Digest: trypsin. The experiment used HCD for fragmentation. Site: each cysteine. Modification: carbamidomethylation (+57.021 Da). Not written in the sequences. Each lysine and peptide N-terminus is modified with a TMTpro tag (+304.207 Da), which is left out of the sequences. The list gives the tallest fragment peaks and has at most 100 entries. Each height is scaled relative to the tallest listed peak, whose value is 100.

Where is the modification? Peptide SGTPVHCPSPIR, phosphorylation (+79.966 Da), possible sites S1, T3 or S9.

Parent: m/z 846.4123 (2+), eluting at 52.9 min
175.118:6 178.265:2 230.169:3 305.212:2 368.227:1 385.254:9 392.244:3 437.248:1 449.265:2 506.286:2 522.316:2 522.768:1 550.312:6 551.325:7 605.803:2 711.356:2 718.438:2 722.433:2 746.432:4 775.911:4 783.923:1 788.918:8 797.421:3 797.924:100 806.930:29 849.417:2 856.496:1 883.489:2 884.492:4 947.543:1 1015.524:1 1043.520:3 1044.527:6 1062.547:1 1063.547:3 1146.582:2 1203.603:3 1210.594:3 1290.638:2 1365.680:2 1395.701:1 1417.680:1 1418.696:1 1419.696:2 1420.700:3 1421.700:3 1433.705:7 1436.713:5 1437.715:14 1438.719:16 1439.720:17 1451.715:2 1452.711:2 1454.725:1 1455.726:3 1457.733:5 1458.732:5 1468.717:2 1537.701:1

The evidence from b3 at 550.312, b5 at 746.432 and b7 at 1043.520 fits S9 and not T3. Modification at S9 explains b1 at 392.244, b3 at 550.312 and b5 at 746.432; modification at S1 does not. Result: site S9, SGTPVHCPS[Phospho]PIR.

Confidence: 99%
Peak identities: y1 175.12; cleaved tag 305.21; y3-NH3 368.23; y3 385.25; b1 392.24; b2 449.27; a3 522.32; y9-H3PO4++ 522.77; b3 550.31; y5-H3PO4 551.33; y6-H3PO4 711.36; a5 718.44; b5 746.43; precursor-H3PO4++ 797.42; b6 883.49; a7 1015.52; b7 1043.52; y9-H3PO4 1044.53